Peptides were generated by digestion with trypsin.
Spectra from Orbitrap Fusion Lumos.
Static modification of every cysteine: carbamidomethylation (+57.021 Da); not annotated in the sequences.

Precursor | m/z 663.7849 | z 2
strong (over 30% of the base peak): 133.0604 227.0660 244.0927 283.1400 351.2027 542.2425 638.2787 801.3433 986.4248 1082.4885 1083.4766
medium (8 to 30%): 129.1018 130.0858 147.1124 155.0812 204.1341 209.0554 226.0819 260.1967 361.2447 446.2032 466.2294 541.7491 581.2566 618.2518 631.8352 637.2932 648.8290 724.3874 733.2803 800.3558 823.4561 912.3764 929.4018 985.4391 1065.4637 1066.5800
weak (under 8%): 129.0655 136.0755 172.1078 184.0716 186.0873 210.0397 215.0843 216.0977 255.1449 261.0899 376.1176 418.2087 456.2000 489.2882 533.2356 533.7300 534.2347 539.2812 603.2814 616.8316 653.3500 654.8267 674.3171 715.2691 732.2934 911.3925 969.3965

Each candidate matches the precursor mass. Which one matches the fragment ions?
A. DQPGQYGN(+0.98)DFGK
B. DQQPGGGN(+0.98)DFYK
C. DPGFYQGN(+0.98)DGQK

DQPGQYGN(+0.98)DFGK, choice A.

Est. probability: 99%
Fragment annotation:
mz,ion
147.1124,y1
204.1341,y2
351.2027,y3
466.2294,y4
581.2566,y5
638.2787,y6
801.3433,y7
929.4018,y8
986.4248,y9
1083.4766,y10
542.2425,y10++
244.0927,b2
129.1018,y1-H2O
130.0858,y1-NH3
911.3925,y8-H2O
912.3764,y8-NH3
456.2000,y8-H2O++
969.3965,y9-NH3
1065.4637,y10-H2O
533.2356,y10-H2O++
533.7300,y10-NH3++
226.0819,b2-H2O
227.0660,b2-NH3
216.0977,a2
155.0812,internal-PG
186.0873,internal-GQ
283.1400,internal-QPG
446.2032,internal-PGQY
618.2518,internal-PGQYGN(+0.98)
136.0755,imm. Y
534.2347,y10-NH3++ M+1